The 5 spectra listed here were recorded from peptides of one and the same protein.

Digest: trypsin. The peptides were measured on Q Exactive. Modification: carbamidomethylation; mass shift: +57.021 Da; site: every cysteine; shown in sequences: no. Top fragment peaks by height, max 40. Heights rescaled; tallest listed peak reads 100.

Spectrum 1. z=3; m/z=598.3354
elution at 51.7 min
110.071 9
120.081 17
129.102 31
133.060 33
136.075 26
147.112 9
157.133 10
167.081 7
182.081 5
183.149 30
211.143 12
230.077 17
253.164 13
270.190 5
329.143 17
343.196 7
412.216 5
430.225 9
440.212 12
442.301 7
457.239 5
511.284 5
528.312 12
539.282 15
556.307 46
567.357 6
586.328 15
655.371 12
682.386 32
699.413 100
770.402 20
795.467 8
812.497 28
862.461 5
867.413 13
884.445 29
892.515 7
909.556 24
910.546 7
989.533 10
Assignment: KVDNVVDNPILRPSLN
Est. probability: 0.99
Next best: n/a
Interpreted peaks:
y1	133.060
y4	430.225
y5	586.328
y6	699.413
y7	812.497
y8	909.556
b3	343.196
b4	457.239
b5	556.307
b6	655.371
b7	770.402
b8	884.445
b12++	682.386
y4-H2O	412.216
y7-NH3	795.467
y8-NH3	892.515
b2-NH3	211.143
b4-NH3	440.212
b5-NH3	539.282
b8-NH3	867.413
a5	528.312
int(DN)	230.077
int(LR)	270.190
int(VDN)	329.143

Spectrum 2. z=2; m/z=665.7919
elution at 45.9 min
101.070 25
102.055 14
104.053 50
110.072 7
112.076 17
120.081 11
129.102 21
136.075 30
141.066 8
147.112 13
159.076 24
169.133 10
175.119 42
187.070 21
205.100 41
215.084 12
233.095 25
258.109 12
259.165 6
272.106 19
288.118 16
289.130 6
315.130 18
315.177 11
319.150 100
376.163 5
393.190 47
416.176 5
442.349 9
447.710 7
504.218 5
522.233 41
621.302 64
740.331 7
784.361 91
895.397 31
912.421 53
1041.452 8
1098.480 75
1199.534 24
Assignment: MTGEQYVESMR
Est. probability: 0.99
Next best: n/a
Interpreted peaks:
y1	175.119
y3	393.190
y4	522.233
y5	621.302
y6	784.361
y7	912.421
y9	1098.480
y10	1199.534
b2	233.095
y2-NH3	289.130
y3-NH3	376.163
y4-H2O	504.218
y7-NH3	895.397
y7-H2O++	447.710
b2-H2O	215.084
b3-H2O	272.106
a2	205.100
int(TG-H2O)	141.066
int(TG)	159.076
int(GE)	187.070
int(EQ)	258.109
int(TGE)	288.118
int(GEQ)	315.130
int(TGEQ)	416.176
imm(Q)	101.070
imm(E)	102.055
imm(M)	104.053
imm(Y)	136.075

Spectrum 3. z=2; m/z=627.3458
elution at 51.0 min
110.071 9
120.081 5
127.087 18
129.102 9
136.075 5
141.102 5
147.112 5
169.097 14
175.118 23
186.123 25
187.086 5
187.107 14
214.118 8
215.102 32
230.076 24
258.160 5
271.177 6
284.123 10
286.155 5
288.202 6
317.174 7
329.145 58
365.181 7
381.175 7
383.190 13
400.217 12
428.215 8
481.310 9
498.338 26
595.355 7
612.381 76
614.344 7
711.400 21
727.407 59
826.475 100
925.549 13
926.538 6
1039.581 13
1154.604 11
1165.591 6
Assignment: VDNVVDNPILR
Est. probability: 0.99
Next best: n/a
Interpreted peaks:
y1	175.118
y2	288.202
y4	498.338
y5	612.381
y6	727.407
y7	826.475
y8	925.549
y9	1039.581
y10	1154.604
b2	215.102
b3	329.145
b4	428.215
y2-NH3	271.177
y4-NH3	481.310
y5-NH3	595.355
a2	187.107
a4	400.217
int(NV-CO)	186.123
int(NV)	214.118
int(DN)	230.076

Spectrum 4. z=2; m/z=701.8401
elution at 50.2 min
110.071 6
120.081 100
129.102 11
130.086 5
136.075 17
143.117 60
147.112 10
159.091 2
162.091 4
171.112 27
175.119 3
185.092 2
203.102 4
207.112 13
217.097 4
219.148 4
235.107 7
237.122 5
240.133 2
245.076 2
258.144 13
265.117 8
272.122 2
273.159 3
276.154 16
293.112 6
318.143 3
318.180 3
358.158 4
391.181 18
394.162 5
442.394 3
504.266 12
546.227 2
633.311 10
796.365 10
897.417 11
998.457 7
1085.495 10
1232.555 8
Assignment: AVFSTTYELDEK
Est. probability: 0.99
Next best: n/a
Interpreted peaks:
y1	147.112
y2	276.154
y3	391.181
y4	504.266
y5	633.311
y6	796.365
y7	897.417
y8	998.457
y9	1085.495
y10	1232.555
b2	171.112
b3	318.180
y1-H2O	129.102
y1-NH3	130.086
y2-H2O	258.144
a2	143.117
int(TT-H2O)	185.092
int(TT)	203.102
int(FS-CO)	207.112
int(FS-H2O)	217.097
int(FS)	235.107
int(TY-CO)	237.122
int(DE)	245.076
int(TY)	265.117
int(YE)	293.112
int(ELD)	358.158
int(TYE)	394.162
imm(F)	120.081
imm(Y)	136.075

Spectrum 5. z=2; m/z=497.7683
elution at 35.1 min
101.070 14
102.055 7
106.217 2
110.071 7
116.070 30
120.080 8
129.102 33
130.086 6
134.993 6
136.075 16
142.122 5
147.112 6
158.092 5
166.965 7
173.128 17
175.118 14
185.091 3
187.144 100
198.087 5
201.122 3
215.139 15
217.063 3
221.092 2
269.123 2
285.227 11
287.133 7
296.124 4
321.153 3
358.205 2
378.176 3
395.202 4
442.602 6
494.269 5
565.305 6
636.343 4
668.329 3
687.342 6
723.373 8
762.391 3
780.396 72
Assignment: TLGSAAVGYR
Est. probability: 0.99
Next best: n/a
Interpreted peaks:
y1	175.118
y3	395.202
y4	494.269
y5	565.305
y6	636.343
y7	723.373
y8	780.396
b2	215.139
y1-NH3	158.092
y2-NH3	321.153
y3-NH3	378.176
y8-H2O	762.391
a2	187.144
int(GY)	221.092
int(GSAA)	287.133
imm(Y)	136.075

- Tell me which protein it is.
  4-hydroxybutyryl-CoA dehydratase/vinylacetyl-CoA-Delta-isomerase (HMPREF9195_01869, A0AA87NQI7, Treponema medium).

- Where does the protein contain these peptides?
  MTGEQYVESMR (4-14), KVDNVVDNPILRPSLN (26-41), VDNVVDNPILR (27-37), AVFSTTYELDEK (112-123), TLGSAAVGYR (436-445).

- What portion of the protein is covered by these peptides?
  Sequence coverage: 49/483 residues, 10%.